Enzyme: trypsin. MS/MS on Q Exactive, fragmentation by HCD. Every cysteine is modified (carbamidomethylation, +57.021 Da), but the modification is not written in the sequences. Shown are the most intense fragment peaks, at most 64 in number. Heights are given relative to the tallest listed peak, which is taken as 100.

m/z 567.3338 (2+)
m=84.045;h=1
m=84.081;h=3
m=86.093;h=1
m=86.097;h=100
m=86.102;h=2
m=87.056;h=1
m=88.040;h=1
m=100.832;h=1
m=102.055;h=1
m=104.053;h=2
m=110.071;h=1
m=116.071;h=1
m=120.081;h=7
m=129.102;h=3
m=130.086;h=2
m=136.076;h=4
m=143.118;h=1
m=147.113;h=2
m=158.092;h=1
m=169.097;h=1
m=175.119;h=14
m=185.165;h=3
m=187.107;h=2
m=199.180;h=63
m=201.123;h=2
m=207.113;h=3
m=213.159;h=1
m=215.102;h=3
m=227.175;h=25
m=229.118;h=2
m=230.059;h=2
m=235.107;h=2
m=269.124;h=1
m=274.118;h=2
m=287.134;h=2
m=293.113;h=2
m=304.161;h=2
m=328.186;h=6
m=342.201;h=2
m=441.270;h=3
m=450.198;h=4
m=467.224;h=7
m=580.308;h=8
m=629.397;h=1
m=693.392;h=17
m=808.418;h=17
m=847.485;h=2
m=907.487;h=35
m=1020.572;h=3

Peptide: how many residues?
9 residues long.

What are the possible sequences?
LIVDLIYER (0.99)

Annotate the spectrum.
84.045 → Imm-E-H2O
86.097 → Imm-L/I
88.040 → Imm-D
102.055 → Imm-E
136.076 → Imm-Y
158.092 → y1-NH3
175.119 → y1
185.165 → internal IV-CO
187.107 → internal VD-CO
199.180 → a2
201.123 → internal DL-CO
213.159 → internal IV
215.102 → internal VD
227.175 → b2
229.118 → internal DL
287.134 → y2-NH3
293.113 → internal YE
304.161 → y2
328.186 → internal IVD
342.201 → internal DLI
441.270 → b4
450.198 → y3-NH3
467.224 → y3
580.308 → y4
693.392 → y5
808.418 → y6
907.487 → y7
1020.572 → y8

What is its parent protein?
Ketol-acid reductoisomerase (NADP(+)) (ilvC, O27491, Methanothermobacter thermautotrophicus), residues 233 to 241.